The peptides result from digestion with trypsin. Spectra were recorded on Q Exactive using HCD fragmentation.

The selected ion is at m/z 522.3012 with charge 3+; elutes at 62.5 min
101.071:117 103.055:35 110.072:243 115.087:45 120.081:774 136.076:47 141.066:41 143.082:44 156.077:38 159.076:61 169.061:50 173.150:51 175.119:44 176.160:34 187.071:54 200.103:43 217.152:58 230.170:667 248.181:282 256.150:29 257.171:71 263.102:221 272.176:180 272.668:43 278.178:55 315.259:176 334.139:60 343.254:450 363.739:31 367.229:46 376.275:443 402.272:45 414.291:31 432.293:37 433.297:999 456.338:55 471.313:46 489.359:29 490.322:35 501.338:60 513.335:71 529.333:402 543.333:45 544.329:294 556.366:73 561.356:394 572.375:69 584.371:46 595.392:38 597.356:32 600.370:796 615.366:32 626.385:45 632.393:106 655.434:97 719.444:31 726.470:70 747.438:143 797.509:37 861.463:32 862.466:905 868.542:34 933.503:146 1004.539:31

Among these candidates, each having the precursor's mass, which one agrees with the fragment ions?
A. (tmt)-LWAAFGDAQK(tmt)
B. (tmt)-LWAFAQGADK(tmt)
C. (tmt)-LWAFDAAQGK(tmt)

Option C: (tmt)-LWAFDAAQGK(tmt).

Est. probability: 0.99
Matched peaks:
101.071  imm(Q)
115.087  AA-CO internal
120.081  imm(F)
143.082  AA internal
159.076  DA-CO internal
187.071  DA internal
200.103  AQ internal
217.152  y2²⁺
230.170  intact tag
263.102  FD internal
272.668  y3-NH3²⁺
315.259  a1
334.139  AFD internal
343.254  b1
376.275  y1
433.297  y2
501.338  a2
529.333  b2
544.329  y3-NH3
561.356  y3
572.375  a3
600.370  b3
615.366  y4-NH3
632.393  y4
719.444  a4
747.438  b4
862.466  b5
933.503  b6
1004.539  b7